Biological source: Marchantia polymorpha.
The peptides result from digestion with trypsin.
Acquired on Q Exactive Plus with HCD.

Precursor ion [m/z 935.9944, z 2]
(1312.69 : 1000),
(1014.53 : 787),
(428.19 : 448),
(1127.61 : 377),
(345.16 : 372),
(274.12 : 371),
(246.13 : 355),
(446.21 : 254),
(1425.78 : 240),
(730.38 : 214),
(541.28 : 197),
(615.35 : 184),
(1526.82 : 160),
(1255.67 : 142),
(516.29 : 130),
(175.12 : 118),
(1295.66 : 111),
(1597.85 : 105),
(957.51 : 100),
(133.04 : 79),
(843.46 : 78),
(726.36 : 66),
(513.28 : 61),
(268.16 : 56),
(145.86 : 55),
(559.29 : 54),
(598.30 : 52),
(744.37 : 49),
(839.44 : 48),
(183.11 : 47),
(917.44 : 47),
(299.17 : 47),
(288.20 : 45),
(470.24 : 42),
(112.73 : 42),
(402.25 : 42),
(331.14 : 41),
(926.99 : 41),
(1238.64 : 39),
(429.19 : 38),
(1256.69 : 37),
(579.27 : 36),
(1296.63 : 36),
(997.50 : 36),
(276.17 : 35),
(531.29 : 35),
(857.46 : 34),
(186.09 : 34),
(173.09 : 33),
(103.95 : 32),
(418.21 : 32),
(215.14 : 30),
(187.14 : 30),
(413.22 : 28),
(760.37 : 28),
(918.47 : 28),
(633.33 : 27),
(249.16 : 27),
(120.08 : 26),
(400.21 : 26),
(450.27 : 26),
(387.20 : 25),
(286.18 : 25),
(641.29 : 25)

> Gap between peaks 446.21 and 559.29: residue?
Delta = 113.08; match: leucine or isoleucine (L/I) (residue mass 113.08).

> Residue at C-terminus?
It is arginine (R).

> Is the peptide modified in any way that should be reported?
Yes, modified as follows: carbamidomethylation on C1.

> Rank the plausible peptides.
C[Carbamidomethyl]LATIGQIGNIDVNNLR, probability 0.99

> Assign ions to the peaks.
{"a1": 133.04, "internal AT": 173.09, "y1": 175.12, "internal GQ": 186.09, "internal TI-CO": 187.14, "internal TI": 215.14, "a2": 246.13, "internal LAT-H2O": 268.16, "b2": 274.12, "internal LAT": 286.18, "y2": 288.20, "internal IGQ": 299.17, "b3": 345.16, "internal TIGQ": 400.21, "y3": 402.25, "a4": 418.21, "b4-H2O": 428.19, "b4": 446.21, "y4": 516.29, "a5": 531.29, "b5-H2O": 541.28, "b5": 559.29, "b6-H2O": 598.30, "y5": 615.35, "b7-H2O": 726.36, "y6": 730.38, "b7": 744.37, "b8-H2O": 839.44, "y7": 843.46, "b8": 857.46, "p-H2O++": 926.99, "y8": 957.51, "y9-NH3": 997.50, "y9": 1014.53, "y10": 1127.61, "y11": 1255.67, "y12-NH3": 1295.66, "y12": 1312.69, "y13": 1425.78, "y14": 1526.82, "y15": 1597.85}

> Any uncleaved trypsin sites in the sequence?
Missed cleavages: none.

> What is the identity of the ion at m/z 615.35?
The peak at m/z 615.35 is the ion y5, which here means the last 5 residues (VNNLR), charge 1+.

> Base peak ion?
The peak at m/z 1312.69 is y12: the last 12 residues (GQIGNIDVNNLR), charge 1+.

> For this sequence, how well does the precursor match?
Using the theoretical m/z of 935.9938, one obtains an error of +0.6 ppm.